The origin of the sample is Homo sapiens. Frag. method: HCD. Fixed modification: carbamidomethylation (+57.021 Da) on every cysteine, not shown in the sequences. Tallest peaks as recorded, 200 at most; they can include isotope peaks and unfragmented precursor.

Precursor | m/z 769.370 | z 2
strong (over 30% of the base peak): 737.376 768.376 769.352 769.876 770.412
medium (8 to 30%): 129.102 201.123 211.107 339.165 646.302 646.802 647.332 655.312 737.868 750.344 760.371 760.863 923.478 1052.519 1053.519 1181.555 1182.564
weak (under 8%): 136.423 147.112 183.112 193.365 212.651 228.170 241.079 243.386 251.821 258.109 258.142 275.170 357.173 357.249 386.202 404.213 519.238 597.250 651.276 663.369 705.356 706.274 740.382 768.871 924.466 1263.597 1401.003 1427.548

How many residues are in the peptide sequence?
It has 12 residues.

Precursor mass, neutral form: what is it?
1536.725 Da, which is the difference m/z − 1.00728 multiplied by 2.

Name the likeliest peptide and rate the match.
EVQEEYIKDEQK (prob. 0.99)

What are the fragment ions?
647.332 y5 | 1181.555 y9 | 760.371 p-H2O++ | 1052.519 y8 | 760.863 p-NH3++ | 646.802 y10-NH3++ | 201.123 a2 | 923.478 y7 | 129.102 y1-H2O | 339.165 b3-H2O | 646.302 y10-H2O++ | 655.312 y10++ | 211.107 b2-H2O | 1182.564 y9 iso1 | 1053.519 y8 iso1 | 519.238 y4 | 597.250 b5-H2O | 404.213 y3 | 258.142 y2-NH3 | 357.173 b3 | 386.202 y3-H2O | 258.109 int. QE | 147.112 y1 | 275.170 y2

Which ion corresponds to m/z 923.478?
m/z 923.478 = y7; the last 7 residues (YIKDEQK), charge 1+.

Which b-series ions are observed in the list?
b3.